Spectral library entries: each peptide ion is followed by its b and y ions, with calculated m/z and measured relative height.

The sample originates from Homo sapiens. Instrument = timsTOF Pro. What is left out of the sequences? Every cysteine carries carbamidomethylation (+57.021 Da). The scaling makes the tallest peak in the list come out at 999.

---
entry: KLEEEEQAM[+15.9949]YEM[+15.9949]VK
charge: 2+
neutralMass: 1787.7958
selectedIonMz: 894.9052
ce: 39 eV
MZ: [242.1863, 371.2289, 393.2166, 500.2715, 522.2592, 629.3141, 685.3225, 758.3567, 832.3579, 886.4153, 903.3951, 957.4524, 1031.4536, 1160.4962, 1289.5388, 1396.5938, 1418.5814, 1547.6240]
intensity: [639, 946, 999, 773, 480, 932, 346, 653, 546, 280, 586, 719, 653, 133, 573, 146, 533, 306]
label: ["b2", "b3", "y3", "b4", "y4", "b5", "y5", "b6", "y6", "b7", "y7", "b8", "y8", "y9", "y10", "b11", "y11", "y12"]

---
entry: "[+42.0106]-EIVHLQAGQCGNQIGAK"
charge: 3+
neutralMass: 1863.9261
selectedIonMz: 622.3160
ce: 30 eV
MZ: [218.1499, 275.1714, 285.1445, 315.6821, 381.7109, 384.2129, 388.2554, 417.2294, 424.2082, 445.7402, 488.2375, 509.7694, 516.3140, 516.7482, 521.2719, 589.7848, 616.2960, 618.2955, 630.3569, 634.3559, 672.8381, 675.3170, 687.3784, 739.3463, 741.3676, 762.4145, 790.9017, 833.4516, 847.4091, 847.4438, 890.4730, 975.4677, 1018.5316, 1032.4891, 1477.6852]
intensity: [150, 311, 124, 344, 424, 216, 300, 238, 476, 132, 172, 190, 102, 263, 490, 143, 296, 161, 263, 355, 194, 84, 457, 117, 201, 446, 230, 194, 999, 132, 201, 154, 241, 91, 44]
label: ["y2", "y3", "b2", "y6(2+)", "b6(2+)", "b3", "y4", "b7(2+)", "y8(2+)", "b8(2+)", "y9(2+)", "b9(2+)", "y5", "y10(2+)", "b4", "b10(2+)", "y12(2+)", "b11(2+)", "y6", "b5", "y13(2+)", "b12(2+)", "y7", "b13(2+)", "y14(2+)", "b6", "y15(2+)", "b7", "y8", "y16(2+)", "b8", "y9", "b9", "y10", "b13"]

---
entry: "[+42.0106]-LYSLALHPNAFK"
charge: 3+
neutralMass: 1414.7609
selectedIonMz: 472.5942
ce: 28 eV
MZ: [294.1812, 319.1652, 357.1901, 365.2183, 406.1973, 449.2507, 479.2613, 505.7927, 519.2813, 549.3087, 576.3140, 590.3184, 713.3729, 826.4570, 840.4614, 897.4941, 1010.5782, 1097.6102]
intensity: [134, 114, 110, 141, 236, 160, 172, 181, 150, 160, 999, 255, 255, 134, 148, 91, 98, 110]
label: ["y2", "b2", "y6(2+)", "y3", "b3", "y8(2+)", "y4", "y9(2+)", "b4", "y10(2+)", "y5", "b5", "y6", "y7", "b7", "y8", "y9", "y10"]

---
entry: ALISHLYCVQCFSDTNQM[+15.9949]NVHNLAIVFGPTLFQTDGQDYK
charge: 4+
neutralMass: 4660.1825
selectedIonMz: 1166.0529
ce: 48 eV
MZ: [298.2125, 310.1761, 425.2031, 522.3035, 529.2786, 593.3079, 610.2831, 635.3875, 706.8383, 725.3101, 735.3490, 746.8574, 798.4509, 808.8832, 826.3577, 954.4163, 955.4322, 1019.4615, 1101.4847, 1132.5709, 1214.5688, 1239.1266, 1312.6443, 1381.6278, 1412.6692, 1417.1464, 1433.6951, 1469.6907, 1473.6884, 1616.7592]
intensity: [999, 433, 244, 855, 122, 955, 377, 866, 733, 655, 366, 799, 721, 799, 455, 122, 122, 111, 500, 366, 488, 300, 255, 899, 533, 477, 466, 344, 111, 278]
label: ["b3", "y2", "y3", "b5", "b9(2+)", "b10(2+)", "y5", "b6", "y12(2+)", "y6", "y13(2+)", "b12(2+)", "b7", "y14(2+)", "y7", "y8", "b16(2+)", "b17(2+)", "y9", "y20(2+)", "y10", "y22(2+)", "y23(2+)", "b23(2+)", "y12", "b24(2+)", "y25(2+)", "y13", "b25(2+)", "y14"]

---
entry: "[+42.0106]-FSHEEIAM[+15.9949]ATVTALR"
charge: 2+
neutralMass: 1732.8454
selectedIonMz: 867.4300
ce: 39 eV
MZ: [277.1183, 359.2401, 414.1772, 460.2878, 543.2198, 559.3562, 660.4039, 672.2624, 731.4410, 785.3464, 856.3835, 878.4764, 949.5135, 1062.5975, 1191.6401, 1320.6827]
intensity: [503, 465, 473, 427, 724, 999, 480, 412, 305, 442, 191, 397, 191, 92, 374, 175]
label: ["b2", "y3", "b3", "y4", "b4", "y5", "y6", "b5", "y7", "b6", "b7", "y8", "y9", "y10", "y11", "y12"]

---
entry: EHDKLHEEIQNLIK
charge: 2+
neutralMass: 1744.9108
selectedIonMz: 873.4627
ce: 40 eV
MZ: [373.2809, 382.1357, 487.3239, 615.3824, 623.3148, 728.4665, 857.5091, 889.4163, 986.5517, 1018.4589, 1123.6106, 1373.6444]
intensity: [670, 597, 487, 743, 999, 573, 865, 280, 779, 500, 487, 134]
label: ["y3", "b3", "y4", "y5", "b5", "y6", "y7", "b7", "y8", "b8", "y9", "b11"]

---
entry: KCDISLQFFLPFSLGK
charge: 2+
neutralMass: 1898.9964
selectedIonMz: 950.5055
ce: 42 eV
MZ: [289.1329, 317.2183, 404.1598, 404.2504, 517.2439, 648.3715, 717.3600, 761.4556, 845.4186, 908.5240, 992.4870, 1055.5924, 1139.5554, 1183.6510, 1296.7351, 1349.6923, 1383.7671, 1611.8781]
intensity: [888, 763, 389, 833, 139, 999, 319, 666, 916, 194, 819, 139, 666, 985, 319, 375, 680, 430]
label: ["b2", "y3", "b3", "y4", "b4", "y6", "b6", "y7", "b7", "y8", "b8", "y9", "b9", "y10", "y11", "b11", "y12", "y14"]